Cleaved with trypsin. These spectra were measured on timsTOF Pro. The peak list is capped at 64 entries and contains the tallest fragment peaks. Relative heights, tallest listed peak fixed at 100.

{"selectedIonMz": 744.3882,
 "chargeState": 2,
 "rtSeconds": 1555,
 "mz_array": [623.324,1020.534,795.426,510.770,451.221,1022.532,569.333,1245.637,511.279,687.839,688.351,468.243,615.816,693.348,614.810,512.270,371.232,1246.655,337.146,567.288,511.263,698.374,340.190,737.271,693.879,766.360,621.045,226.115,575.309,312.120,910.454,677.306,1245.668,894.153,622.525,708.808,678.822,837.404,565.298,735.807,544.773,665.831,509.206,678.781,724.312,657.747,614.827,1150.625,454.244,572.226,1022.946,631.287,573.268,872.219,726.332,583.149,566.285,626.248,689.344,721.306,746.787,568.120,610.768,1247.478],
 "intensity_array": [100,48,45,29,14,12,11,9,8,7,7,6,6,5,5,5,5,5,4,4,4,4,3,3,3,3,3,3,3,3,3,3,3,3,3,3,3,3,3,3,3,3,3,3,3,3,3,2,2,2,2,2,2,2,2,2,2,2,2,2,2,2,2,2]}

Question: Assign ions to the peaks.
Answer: y3 371.232, y5 569.333, y6 698.374, y7 795.426, y9 1020.534, y9²⁺ 510.770, y11 1245.637, y11²⁺ 623.324, y12²⁺ 687.839, b4 468.243, b6 693.348, y10-NH3²⁺ 566.285, y11-NH3²⁺ 614.810, int. PQ 226.115, int. PQPQ 451.221

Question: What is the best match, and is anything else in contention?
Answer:
#1 IEPQPQPEPTPVR (prob. 99%)

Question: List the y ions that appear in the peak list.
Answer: y3, y5, y6, y7, y9, y11 and y12.

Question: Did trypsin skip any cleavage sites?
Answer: None present.

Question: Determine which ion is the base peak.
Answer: m/z 623.324 is due to y11²⁺, that is, the last 11 residues (PQPQPEPTPVR), charge 2+.